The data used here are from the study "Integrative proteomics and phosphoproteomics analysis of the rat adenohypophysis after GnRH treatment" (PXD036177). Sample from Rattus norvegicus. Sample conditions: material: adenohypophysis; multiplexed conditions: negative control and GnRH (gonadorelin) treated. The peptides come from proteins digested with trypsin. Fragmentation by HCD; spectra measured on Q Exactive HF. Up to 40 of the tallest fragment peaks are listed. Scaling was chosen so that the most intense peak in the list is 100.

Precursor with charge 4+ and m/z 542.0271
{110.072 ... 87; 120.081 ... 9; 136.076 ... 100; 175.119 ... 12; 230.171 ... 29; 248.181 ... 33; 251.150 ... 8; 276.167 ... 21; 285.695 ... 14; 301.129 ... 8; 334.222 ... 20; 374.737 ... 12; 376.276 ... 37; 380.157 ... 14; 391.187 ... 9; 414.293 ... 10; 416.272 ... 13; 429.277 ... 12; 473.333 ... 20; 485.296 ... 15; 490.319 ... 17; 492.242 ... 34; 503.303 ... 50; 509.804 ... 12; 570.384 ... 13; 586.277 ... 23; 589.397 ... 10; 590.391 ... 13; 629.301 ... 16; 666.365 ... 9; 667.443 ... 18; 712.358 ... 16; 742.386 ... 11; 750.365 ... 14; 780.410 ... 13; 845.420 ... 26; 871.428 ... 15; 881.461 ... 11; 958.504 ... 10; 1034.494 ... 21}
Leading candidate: (+229.16)-VSSYGGTLHYELHSETR (99%)
Mods: a TMT 6/10/11-plex tag on the N-terminus; Chemical formula: C92[13C]4H146N25[15N]O31; Calculated monoisotopic mass: 2164.0752 Da; Error: +1.9 ppm; Intensity explained: 64%; Bonds covered: 13 of 16; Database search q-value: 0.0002; From protein: Laminin subunit alpha-5 (Lama5, F1MAN8); Residues: 1705-1721; Protein's organism: Rattus norvegicus; Measured neutral mass: 2164.079 Da; Stretches of unproven order: V1-S2, S14-E15
Ions assigned:
136.08  Y immonium
110.07  H immonium
503.30  b3
492.24  y4
230.17  intact tag
586.28  y9^2
276.17  y2
1034.49  y8
629.30  y5
712.36  b11^2
485.30  b3-H2O
871.43  y7
750.37  y13^2
780.41  b6
416.27  b2
175.12  y1
742.39  y6
881.46  b7
666.37  b4
391.19  y9^3
301.13  internal HY
251.15  internal LH